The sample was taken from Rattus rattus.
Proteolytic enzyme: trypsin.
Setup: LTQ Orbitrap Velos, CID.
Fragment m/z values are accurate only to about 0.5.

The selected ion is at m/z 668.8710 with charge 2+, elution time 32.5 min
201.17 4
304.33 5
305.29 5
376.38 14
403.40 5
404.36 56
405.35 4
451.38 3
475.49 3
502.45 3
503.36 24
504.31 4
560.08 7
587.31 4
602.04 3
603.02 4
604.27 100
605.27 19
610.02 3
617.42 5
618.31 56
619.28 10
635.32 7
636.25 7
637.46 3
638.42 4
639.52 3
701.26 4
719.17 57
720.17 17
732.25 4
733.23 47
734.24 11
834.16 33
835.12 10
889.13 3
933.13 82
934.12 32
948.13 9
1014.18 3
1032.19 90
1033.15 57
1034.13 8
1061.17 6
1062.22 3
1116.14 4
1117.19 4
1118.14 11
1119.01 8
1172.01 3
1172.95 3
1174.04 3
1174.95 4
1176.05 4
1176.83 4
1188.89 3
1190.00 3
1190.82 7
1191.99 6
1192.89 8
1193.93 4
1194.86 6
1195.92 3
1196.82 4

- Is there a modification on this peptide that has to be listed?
  Yes, the following: an iTRAQ 8-plex tag on the N-terminus.

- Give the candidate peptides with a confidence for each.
  [iTRAQ8plex]-VVDDTNITR
Conf.: almost certain, 99%

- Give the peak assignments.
  b(1) = 404.36, b(1) isotope = 405.35, b(2) or y(4) = 503.36, y(5) = 604.27, y(5) isotope = 605.27, b(3) = 618.31, b(3) isotope = 619.28, y(6)-H2O = 701.26, y(6) = 719.17, y(6) isotope = 720.17, b(4) = 733.23, b(4) isotope = 734.24, y(7) = 834.16, y(7) isotope = 835.12, y(8) = 933.13, y(8) isotope = 934.12, b(6) = 948.13

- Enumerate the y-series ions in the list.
  y5, y6, y7 and y8.

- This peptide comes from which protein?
  Keratin, type I cytoskeletal 18 (Krt18, Q5BJY9, Rattus norvegicus), residues 181 to 189.